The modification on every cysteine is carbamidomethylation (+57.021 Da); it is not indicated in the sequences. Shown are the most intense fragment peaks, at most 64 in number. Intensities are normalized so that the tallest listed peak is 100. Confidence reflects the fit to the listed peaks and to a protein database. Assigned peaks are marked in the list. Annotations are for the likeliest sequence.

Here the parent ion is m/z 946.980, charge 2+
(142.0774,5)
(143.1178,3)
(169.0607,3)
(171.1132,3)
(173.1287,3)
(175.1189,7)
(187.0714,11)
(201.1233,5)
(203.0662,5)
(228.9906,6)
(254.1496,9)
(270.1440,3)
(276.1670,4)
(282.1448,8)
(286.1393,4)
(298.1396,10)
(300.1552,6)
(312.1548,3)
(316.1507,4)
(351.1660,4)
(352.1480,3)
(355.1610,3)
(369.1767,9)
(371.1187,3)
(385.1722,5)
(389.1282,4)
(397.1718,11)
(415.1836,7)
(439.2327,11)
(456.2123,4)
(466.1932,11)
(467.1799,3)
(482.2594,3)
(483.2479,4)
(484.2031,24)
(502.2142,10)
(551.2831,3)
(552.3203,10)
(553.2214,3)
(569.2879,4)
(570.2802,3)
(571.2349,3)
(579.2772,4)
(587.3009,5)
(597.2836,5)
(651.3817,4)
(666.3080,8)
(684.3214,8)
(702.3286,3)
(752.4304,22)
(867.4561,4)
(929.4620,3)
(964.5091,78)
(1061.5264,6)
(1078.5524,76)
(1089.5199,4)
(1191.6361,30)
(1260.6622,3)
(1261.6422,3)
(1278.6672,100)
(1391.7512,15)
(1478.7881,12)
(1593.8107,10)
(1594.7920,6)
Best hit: unidentified

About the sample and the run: Experimental condition: organism: Metallosphaera javensis and Candidatus Micrarchaeota ARM-1; material: whole cells; treatment: co-culture with symbiont ARM-1. The proteins had been digested by trypsin. MS instrument: Orbitrap Exploris 480 | fragmentation: HCD.